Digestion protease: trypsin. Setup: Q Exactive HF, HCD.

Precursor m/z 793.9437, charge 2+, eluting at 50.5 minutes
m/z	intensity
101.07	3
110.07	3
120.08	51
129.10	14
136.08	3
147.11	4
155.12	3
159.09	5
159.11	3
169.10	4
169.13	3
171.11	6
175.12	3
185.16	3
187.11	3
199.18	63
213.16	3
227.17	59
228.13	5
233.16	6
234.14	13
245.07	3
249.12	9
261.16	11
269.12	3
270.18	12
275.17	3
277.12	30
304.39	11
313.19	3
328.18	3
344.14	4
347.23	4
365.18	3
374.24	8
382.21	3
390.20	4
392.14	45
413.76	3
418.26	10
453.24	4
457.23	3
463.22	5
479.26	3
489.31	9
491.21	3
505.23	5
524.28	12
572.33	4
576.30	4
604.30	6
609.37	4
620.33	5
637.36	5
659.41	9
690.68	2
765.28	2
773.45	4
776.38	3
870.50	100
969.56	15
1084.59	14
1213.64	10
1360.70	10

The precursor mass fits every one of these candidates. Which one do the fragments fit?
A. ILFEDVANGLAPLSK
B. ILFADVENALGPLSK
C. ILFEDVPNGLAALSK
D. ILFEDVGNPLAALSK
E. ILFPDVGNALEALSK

C; ILFEDVPNGLAALSK. Series b and y, matched ions: 10 for A, 7 for B, 14 for C, 12 for D and 8 for E.

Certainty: 0.99
Peak assignments:
immonium F: 120.08
y1-H2O: 129.10
y1: 147.11
internal GL: 171.11
a2: 199.18
b2: 227.17
internal LF-CO: 233.16
y2: 234.14
internal ED: 245.07
internal FE-CO: 249.12
internal LF: 261.16
internal PNG: 269.12
internal FE: 277.12
internal GLAA: 313.19
internal EDV: 344.14
y3: 347.23
b3: 374.24
internal PNGL: 382.21
internal LFE: 390.20
internal FED: 392.14
y4: 418.26
internal PNGLA: 453.24
y5: 489.31
internal LFED: 505.23
internal PNGLAA: 524.28
y7: 659.41
y8: 773.45
y9: 870.50
y10: 969.56
y11: 1084.59
y12: 1213.64
y13: 1360.70